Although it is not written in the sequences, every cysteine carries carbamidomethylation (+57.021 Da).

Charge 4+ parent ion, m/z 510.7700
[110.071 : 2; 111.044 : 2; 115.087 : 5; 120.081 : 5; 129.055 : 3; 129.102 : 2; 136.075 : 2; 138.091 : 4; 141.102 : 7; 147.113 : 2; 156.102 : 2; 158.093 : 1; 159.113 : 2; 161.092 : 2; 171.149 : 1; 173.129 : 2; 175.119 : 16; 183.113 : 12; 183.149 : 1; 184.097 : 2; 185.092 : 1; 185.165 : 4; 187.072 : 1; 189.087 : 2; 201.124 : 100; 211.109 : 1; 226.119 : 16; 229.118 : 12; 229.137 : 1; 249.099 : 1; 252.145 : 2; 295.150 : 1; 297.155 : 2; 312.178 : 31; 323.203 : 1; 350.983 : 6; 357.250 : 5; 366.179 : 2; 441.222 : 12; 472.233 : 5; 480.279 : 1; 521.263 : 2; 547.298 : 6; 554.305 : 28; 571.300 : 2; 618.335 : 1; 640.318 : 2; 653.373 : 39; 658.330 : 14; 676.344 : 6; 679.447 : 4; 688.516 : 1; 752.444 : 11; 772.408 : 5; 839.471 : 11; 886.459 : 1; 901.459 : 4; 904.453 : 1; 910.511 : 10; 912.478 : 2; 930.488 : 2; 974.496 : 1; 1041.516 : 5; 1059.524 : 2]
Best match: DLEGFRVSPQASVVLEHR with an M+1 precursor, moderate, 70%; else DLEGFRVSPQ[Deamidated]ASVVLEHR, very low, 15%
Deamidation and a 13C precursor both add about 1 Da.
From protein: Break repair meiotic recombinase recruitment factor 1 (BRME1, Q0VDD7); Location: 469-486; Neutral mass: 2039.051 Da (M+1 peak)
Annotated peaks (first sequence):
ion	m/z
y_1	175.119
y_2	312.178
y_3	441.222
y_4	554.305
y_5	653.373
y_6	752.444
y_7	839.471
y_8	910.511
b_2	229.118
b_8	904.453
y_1-NH3	158.093
y_2-NH3	295.150
b_2-H2O	211.109
a_2	201.124
int(SP)	185.092
int(EG)	187.072
int(PQ)	226.119
int(PQA)	297.155
immonium H	110.071
immonium F	120.081

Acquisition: The sample is from Homo sapiens. The peptides result from digestion with trypsin. Fragmentation | HCD.